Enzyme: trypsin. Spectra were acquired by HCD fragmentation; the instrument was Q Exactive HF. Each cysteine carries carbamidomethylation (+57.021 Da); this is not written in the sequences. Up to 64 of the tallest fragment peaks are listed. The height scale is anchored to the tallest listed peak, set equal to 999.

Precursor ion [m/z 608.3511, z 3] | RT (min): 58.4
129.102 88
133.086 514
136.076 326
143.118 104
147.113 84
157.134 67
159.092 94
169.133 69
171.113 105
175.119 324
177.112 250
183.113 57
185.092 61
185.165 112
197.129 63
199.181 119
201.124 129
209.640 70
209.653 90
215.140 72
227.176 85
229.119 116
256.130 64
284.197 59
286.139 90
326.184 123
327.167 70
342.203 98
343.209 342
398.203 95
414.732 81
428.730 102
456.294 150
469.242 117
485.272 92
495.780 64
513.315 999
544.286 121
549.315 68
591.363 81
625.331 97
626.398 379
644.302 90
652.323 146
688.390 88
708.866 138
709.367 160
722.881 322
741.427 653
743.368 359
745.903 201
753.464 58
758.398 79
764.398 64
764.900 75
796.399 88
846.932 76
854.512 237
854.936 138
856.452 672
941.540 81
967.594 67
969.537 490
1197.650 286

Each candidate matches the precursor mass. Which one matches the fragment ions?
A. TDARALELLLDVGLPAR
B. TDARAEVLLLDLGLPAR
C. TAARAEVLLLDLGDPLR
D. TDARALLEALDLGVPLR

Option B.

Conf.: firm
Assigned peaks: 513.315 y5+, 856.452 b8+, 741.427 y7+, 969.537 b9+, 626.398 y6+, 743.368 b7+, 343.209 y3+, 175.119 y1+, 1197.650 b11+, 854.512 y8+, 456.294 y4+, 201.124 internal-EV-CO, 326.184 y3-NH3+, 199.181 internal-LL-CO, 229.119 internal-EV, 171.113 internal-LG, 143.118 internal-LG-CO, 428.730 b8++, 342.203 internal-EVL, 485.272 b9++, 644.302 b6+, 286.139 internal-DLG, 227.176 internal-LL, 941.540 a9+, 967.594 y9+, 284.197 internal-LGL